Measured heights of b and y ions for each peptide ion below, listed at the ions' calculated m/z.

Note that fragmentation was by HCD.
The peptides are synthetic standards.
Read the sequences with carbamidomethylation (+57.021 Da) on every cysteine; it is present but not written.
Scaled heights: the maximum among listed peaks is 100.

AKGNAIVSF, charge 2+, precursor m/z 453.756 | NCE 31
166.086 100 y1
200.139 6 b2
253.118 95 y2
278.166 2 b6++
352.187 3 y3
371.204 7 b4
442.241 26 b5
555.325 36 b6
654.393 23 b7
741.425 5 b8

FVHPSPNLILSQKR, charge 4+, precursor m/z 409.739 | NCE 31
175.119 19 y1
192.605 1 b3++
216.140 1 y3++
247.144 3 b2
259.656 8 y4++
284.648 9 b5++
303.214 7 y2
316.198 26 y5++
333.174 2 b6++
356.889 8 y9+++
372.740 17 y6++
384.203 50 b3
390.195 7 b7++
418.251 2 y11+++
429.282 9 y7++
431.272 13 y3
446.737 2 b8++
463.937 2 y12+++
486.303 9 y8++
518.305 78 y4
534.830 25 y9++
568.288 26 b5
578.346 6 y10++
626.872 8 y11++
631.389 100 y5
665.341 1 b6
744.473 21 y6
779.383 23 b7
857.557 6 y7
892.468 5 b8
971.600 4 y8
1068.652 2 y9

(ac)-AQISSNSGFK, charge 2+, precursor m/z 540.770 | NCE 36
147.113 23 y1
242.114 80 b2
294.181 10 y2
351.203 17 y3
355.198 7 b3
363.674 2 y7++
438.235 18 y4
442.230 4 b4
552.278 11 y5
639.310 28 y6
726.342 100 y7
839.426 37 y8

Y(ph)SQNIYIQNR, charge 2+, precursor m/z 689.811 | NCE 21
175.119 3 y1
289.162 10 y2
331.069 4 b2
417.220 31 y3
459.128 8 b3
524.780 10 y8++
530.305 27 y4
568.296 3 y9++
573.170 16 b4
686.255 57 b5
693.368 100 y5
806.452 14 y6
849.318 12 b6
920.495 18 y7
962.402 11 b7
1048.553 2 y8
1090.460 3 b8
1204.503 2 b9

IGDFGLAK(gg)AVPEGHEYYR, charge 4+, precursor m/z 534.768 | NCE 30
171.113 10 b2
175.119 4 y1
286.140 5 b3
338.182 2 y2
350.826 2 y8+++
384.177 5 y5++
412.688 12 y6++
433.208 2 b4
477.209 3 y7++
488.241 5 y11+++
490.230 10 b5
501.246 6 y3
511.920 7 y12+++
525.736 100 y8++
549.614 4 y13+++
568.622 5 y14+++
575.270 15 y9++
603.314 3 b6
610.788 13 y10++
617.644 10 y15+++
630.288 10 y4
655.987 5 y16+++
674.351 4 b7
674.994 12 y17+++
731.857 12 y11++
767.376 16 y12++
823.918 5 y13++
824.369 10 y6
852.429 9 y14++
916.489 2 b8
953.411 5 y7
987.526 2 b9
1050.464 28 y8
1220.569 3 y10

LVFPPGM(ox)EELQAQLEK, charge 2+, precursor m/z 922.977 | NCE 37
147.113 55 y1
213.160 100 b2
276.155 41 y2
360.228 6 b3
389.239 41 y3
457.281 3 b4
517.298 18 y4
588.335 33 y5
694.840 17 y12++
716.394 19 y6
743.366 56 y13++
829.478 20 y7
958.520 11 y8
1016.476 6 b9
1087.563 9 y9
1129.560 4 b10
1234.598 3 y10
1291.620 8 y11
1388.673 12 y12
1485.725 5 y13

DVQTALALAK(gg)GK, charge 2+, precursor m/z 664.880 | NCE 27
147.113 3 y1
204.134 21 y2
215.103 30 b2
343.161 39 b3
407.761 1 y7++
444.209 28 b4
446.272 32 y3
515.246 26 b5
517.309 56 y4
557.833 29 y10++
607.367 2 y11++
628.330 20 b6
630.393 60 y5
699.367 20 b7
701.430 100 y6
812.451 7 b8
814.515 96 y7
883.488 4 b9
885.552 50 y8
986.599 64 y9
1114.658 12 y10
1125.626 2 b10

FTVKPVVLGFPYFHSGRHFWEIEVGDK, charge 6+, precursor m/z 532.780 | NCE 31
147.113 37 y1
209.618 8 y4++
249.123 16 b2
262.140 19 y2
319.161 100 y3
330.682 2 y6++
336.708 3 b6++
348.192 2 b3
386.242 4 b7++
418.230 87 y4
471.295 5 b9++
476.287 5 b4
547.272 40 y5
566.278 7 y14+++
573.340 2 b5
615.301 2 y15+++
660.356 8 y6
669.655 4 y16+++
672.408 48 b6
702.006 26 y17+++
771.476 64 b7
780.384 13 y13++
789.399 5 y7
848.913 5 y14++
922.447 7 y15++
941.582 19 b9
1003.979 5 y16++
1052.505 2 y17++
1088.650 2 b10

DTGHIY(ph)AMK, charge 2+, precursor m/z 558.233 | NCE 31
147.113 76 y1
217.082 12 b2
278.153 22 y2
349.190 16 y3
384.142 4 b6++
411.162 57 b4
419.660 4 b7++
421.685 91 y6++
450.196 100 y7++
485.180 2 b8++
500.720 89 y8++
524.246 28 b5
592.220 77 y4
705.304 99 y5
767.276 34 b6
838.313 74 b7
842.363 18 y6
899.385 37 y7
969.354 30 b8

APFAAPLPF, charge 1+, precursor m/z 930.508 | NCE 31
169.097 6 b2
263.139 100 y2
316.166 32 b3
387.203 56 b4
458.240 42 b5
473.276 16 y4
555.293 14 b6
668.377 15 b7